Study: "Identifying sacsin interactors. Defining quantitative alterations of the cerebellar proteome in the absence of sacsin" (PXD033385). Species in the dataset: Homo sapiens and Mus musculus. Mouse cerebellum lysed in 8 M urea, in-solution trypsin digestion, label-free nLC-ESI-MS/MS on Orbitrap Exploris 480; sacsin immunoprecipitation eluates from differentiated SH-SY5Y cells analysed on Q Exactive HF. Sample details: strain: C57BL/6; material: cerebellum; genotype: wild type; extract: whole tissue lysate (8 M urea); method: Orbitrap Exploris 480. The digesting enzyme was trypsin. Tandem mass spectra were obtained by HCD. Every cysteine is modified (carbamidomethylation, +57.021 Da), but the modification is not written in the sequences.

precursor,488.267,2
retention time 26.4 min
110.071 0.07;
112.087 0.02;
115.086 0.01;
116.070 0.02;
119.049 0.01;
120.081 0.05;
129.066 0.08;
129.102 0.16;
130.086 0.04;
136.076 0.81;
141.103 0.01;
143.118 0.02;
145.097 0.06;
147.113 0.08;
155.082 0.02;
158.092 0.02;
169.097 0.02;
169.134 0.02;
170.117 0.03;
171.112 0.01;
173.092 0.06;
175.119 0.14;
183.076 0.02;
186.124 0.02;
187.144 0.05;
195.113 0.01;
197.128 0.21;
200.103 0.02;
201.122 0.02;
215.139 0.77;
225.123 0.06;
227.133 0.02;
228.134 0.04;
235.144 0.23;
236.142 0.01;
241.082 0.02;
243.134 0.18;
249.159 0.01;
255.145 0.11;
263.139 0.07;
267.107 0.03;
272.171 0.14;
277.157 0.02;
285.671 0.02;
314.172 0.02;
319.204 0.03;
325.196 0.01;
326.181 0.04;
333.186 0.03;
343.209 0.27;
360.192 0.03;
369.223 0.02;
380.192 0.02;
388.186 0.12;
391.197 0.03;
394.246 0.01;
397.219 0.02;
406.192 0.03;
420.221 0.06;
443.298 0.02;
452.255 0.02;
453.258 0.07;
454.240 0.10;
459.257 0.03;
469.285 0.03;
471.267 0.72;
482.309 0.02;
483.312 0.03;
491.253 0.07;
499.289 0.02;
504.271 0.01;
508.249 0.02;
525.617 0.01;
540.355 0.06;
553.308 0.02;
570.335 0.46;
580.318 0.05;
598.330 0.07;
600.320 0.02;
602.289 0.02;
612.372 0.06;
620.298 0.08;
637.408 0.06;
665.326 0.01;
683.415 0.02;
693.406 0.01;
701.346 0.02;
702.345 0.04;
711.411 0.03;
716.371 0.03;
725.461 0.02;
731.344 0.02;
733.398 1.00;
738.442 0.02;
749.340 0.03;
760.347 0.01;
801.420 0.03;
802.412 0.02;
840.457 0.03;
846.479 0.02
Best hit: EIYVQAPR (0.99)
Chemical formula: C44H70N12O13; Monoisotopic mass: 974.5185 Da; Explained intensity: 70%
Explained peaks: 112.09 = Imm-R-NH3 | 136.08 = Imm-Y | 141.10 = internal-AP-CO | 158.09 = y1-NH3 | 169.10 = internal-AP | 175.12 = y1 | 200.10 = internal-QA | 215.14 = a2 | 225.12 = b2-H2O | 228.13 = internal-VQ | 235.14 = internal-YV-CO | 243.13 = b2 | 255.15 = y2-NH3 | 263.14 = internal-YV | 272.17 = y2 | 277.16 = y5-NH3^2 | 285.67 = y5^2 | 325.20 = y3-H2O | 326.18 = y3-NH3 | 343.21 = y3 | 388.19 = b3-H2O | 391.20 = internal-YVQ | 453.26 = y4-H2O | 454.24 = y4-NH3 | 471.27 = y4 | 553.31 = y5-NH3 | 570.34 = y5 | 716.37 = y6-NH3 | 733.40 = y6 | 801.42 = b7 | 846.48 = y7